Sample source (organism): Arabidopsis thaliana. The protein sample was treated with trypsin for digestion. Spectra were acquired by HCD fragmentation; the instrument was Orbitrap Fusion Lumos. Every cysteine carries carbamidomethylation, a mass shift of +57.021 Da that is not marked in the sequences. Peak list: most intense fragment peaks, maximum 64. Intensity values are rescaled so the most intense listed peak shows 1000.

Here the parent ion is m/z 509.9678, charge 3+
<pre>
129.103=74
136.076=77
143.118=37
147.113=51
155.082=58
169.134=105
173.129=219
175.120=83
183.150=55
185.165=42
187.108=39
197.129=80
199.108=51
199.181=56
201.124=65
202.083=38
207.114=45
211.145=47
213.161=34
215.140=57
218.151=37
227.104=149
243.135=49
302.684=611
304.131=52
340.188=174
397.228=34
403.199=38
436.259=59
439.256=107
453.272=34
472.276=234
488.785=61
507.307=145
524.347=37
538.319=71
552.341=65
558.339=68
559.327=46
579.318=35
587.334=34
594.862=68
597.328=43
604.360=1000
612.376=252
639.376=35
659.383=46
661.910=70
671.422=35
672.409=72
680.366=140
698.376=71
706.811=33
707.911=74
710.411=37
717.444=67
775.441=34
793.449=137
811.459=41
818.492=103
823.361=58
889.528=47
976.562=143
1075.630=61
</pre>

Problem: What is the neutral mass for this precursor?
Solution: In daltons, 1526.882, from (m/z − 1.00728) × 3.

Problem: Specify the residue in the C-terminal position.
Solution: Arginine, symbol R.

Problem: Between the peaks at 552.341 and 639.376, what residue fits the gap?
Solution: The peaks are 87.035 apart, matching serine (S) with residue mass 87.032.

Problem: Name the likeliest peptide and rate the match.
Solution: IPEIVSATLPGFKR 99%

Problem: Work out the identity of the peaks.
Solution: 604.360 is y5+, 302.684 is y5++, 472.276 is y13+++, 340.188 is b3+, 227.104 is internal PE, 507.307 is y4+, 976.562 is y9+, 793.449 is b8-H2O+, 439.256 is internal PEIV, 818.492 is y7+, 175.120 is y1+, 197.129 is internal TL-H2O, 707.911 is y13++, 538.319 is y10++, 594.862 is y11++, 717.444 is y6+, 552.341 is b5+, 1075.630 is y10+, 488.785 is y9++, 436.259 is y8-H2O++, 155.082 is internal PG, 215.140 is internal TL, 183.150 is a2+, 199.108 is internal PE-CO, 243.135 is internal EI, 889.528 is y8+, 211.145 is b2+, 659.383 is y12++, 597.328 is internal PEIVSA, 185.165 is internal IV-CO, 811.459 is b8+, 187.108 is internal VS, 524.347 is a5+, 710.411 is b7+, 639.376 is b6+, 453.272 is b4+, 213.161 is internal IV, 587.334 is y5-NH3+